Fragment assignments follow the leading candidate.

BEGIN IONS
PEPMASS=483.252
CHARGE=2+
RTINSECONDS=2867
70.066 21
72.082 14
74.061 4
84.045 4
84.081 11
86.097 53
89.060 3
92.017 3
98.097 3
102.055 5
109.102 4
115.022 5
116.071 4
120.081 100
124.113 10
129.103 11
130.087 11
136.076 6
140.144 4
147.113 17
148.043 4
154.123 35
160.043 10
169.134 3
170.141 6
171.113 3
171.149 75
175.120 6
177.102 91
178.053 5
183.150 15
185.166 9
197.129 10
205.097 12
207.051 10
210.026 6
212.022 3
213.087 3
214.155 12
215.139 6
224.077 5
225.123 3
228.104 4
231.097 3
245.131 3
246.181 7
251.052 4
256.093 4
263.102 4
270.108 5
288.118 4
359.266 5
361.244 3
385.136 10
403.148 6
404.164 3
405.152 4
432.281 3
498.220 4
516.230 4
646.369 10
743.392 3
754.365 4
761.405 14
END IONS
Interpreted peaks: y1 147.11, y2 246.18, y3 359.27, y7 761.41, b2 205.10, y1-H2O 129.10, y1-NH3 130.09, y7-H2O 743.39, a2 177.10, int(TE-H2O) 213.09, int(TE) 231.10, int(FD) 263.10, int(GTE-H2O) 270.11, int(GTE) 288.12, int(DGTE) 403.15, immonium V 72.08, immonium T 74.06, immonium E-H2O 84.05, immonium K-NH3 84.08, immonium L/I 86.10, immonium E 102.06, immonium F 120.08
Ranking:
1. GFDGTELVK | confident
Intensity explained: 53%; Backbone bonds with an ion: 4 of 8; Species: Mycolicibacterium smegmatis; Precursor neutral mass: 964.489 Da

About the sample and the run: Species: Mycolicibacterium smegmatis MC2 155. Conditions of this sample: strain: MC2155; treatment: anti-FLAG co-immunoprecipitation. enzyme=trypsin. Mass spectrometer used: Q Exactive.